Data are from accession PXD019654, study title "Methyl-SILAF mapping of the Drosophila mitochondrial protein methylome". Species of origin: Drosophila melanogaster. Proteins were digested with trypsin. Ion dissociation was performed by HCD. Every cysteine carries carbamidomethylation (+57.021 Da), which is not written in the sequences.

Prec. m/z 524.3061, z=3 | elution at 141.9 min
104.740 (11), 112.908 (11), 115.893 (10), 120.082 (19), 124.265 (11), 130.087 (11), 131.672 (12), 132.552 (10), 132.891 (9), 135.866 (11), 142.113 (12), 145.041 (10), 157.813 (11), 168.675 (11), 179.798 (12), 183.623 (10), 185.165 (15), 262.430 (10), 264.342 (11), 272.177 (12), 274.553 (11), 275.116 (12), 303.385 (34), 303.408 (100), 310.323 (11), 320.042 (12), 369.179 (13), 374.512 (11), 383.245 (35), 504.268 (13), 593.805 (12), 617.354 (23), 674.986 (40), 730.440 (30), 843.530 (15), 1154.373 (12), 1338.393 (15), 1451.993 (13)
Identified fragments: y6 (730.440), y5 (617.354), y7 (843.530), y4 (504.268), y1-NH3 (130.087)
Peptide call: LASEVEVLIIDLEK, probable, 90%
Theoretical neutral mass: 1569.8865 Da | Precursor mass error: +6.3 ppm | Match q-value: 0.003 | Protein: Paramyosin, long form (Prm, P35415) | Observed mass: 1569.896 Da | Order not fixed by the main ion series: L1-V7, D11-K14